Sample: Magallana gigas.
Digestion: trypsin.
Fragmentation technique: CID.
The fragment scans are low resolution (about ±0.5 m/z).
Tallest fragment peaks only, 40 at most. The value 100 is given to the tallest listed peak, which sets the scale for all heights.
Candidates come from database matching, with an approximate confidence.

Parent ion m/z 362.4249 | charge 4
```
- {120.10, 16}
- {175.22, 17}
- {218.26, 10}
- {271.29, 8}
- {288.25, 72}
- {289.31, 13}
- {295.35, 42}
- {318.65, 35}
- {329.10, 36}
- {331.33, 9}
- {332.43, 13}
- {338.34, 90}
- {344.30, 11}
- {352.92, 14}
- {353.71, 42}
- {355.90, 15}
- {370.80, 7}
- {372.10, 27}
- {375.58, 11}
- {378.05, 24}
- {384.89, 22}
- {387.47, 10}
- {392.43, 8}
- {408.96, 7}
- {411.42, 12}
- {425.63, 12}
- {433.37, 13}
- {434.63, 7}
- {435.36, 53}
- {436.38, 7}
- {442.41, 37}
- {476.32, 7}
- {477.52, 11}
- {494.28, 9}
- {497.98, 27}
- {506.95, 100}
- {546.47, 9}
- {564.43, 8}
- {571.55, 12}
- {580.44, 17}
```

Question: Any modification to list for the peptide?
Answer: Nope.

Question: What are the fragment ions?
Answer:
  120.10 imm(F)
  175.22 y1
  218.26 y3²⁺
  271.29 y2-NH3
  288.25 y2
  295.35 b7³⁺
  318.65 y7³⁺
  338.34 b8³⁺
  384.89 b6²⁺
  387.47 b9³⁺
  408.96 y6²⁺
  411.42 y9³⁺
  433.37 b7-H2O²⁺
  435.36 y3
  436.38 y3 iso1
  442.41 b7²⁺
  476.32 b4-H2O
  477.52 y7²⁺
  494.28 b4
  497.98 b8-H2O²⁺
  506.95 b8²⁺
  546.47 y4-H2O
  564.43 y4
  580.44 b9²⁺

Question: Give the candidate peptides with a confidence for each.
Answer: SKYDHHDEFLR [high]

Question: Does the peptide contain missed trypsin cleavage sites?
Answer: The count is 1, after K2.

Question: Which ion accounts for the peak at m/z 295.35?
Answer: What appears at m/z 295.35 is b7³⁺, namely the first 7 residues (SKYDHHD), charge 3+.